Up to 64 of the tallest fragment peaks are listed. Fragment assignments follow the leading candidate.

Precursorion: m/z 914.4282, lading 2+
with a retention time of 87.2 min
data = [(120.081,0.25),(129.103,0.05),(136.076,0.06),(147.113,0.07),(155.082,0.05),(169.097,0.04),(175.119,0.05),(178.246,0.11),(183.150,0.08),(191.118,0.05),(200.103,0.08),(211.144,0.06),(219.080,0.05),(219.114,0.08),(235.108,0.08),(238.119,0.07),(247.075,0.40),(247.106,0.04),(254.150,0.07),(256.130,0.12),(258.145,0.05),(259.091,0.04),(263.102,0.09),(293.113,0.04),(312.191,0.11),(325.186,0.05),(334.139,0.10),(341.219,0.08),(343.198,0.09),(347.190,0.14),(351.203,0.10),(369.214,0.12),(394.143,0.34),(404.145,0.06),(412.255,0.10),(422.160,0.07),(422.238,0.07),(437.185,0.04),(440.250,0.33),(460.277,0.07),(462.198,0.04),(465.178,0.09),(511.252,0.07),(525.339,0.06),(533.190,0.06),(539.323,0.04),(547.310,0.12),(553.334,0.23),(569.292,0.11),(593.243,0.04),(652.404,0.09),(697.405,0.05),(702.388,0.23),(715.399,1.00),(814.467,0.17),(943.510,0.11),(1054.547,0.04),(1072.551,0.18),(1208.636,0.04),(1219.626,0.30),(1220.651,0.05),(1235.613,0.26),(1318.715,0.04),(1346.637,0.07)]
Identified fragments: 147.113 (y1), 347.190 (y3), 460.277 (y4), 547.310 (y5), 715.399 (y7), 814.467 (y8), 943.510 (y9), 1072.551 (y10), 1235.613 (y11), 247.075 (b2), 394.143 (b3), 465.178 (b4), 593.243 (b5), 129.103 (y1-H2O), 258.145 (y2-H2O), 1054.547 (y10-H2O), 1346.637 (y12-NH3), 219.080 (a2), 437.185 (a4), 169.097 (int PA), 191.118 (int FA-CO), 200.103 (int AQ), 219.114 (int FA), 235.108 (int DF-CO), 238.119 (int PAS-H2O), 256.130 (int PAS), 259.091 (int EE), 263.102 (int DF), 293.113 (int YE), 334.139 (int DFA), 343.198 (int ASIA), 369.214 (int PASI), 404.145 (int YEE-H2O), 422.160 (int YEE), 440.250 (int PASIA), 462.198 (int DFAQ), 569.292 (int PASIAE), 120.081 (imm F), 136.076 (imm Y)
Rank 1: MDFAQYEEVPASIAEK, probability 0.99
PTMs: none
Elemental formula: C81H122N18O28S
Calculated monoisotopic mass: 1826.8397 Da
Mass error: +1.2 ppm
Cleavages seen: 12 of 15
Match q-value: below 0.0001
Neutral mass: 1826.842 Da
Stretches of unproven order: M1-D2, P10-A11, A14-E15

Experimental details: The specimen is from Moorella thermoacetica ATCC 39073. Experimental condition: strain: ATCC 39073. Protease: trypsin. Fragmentation by HCD; spectra measured on Orbitrap Fusion Lumos.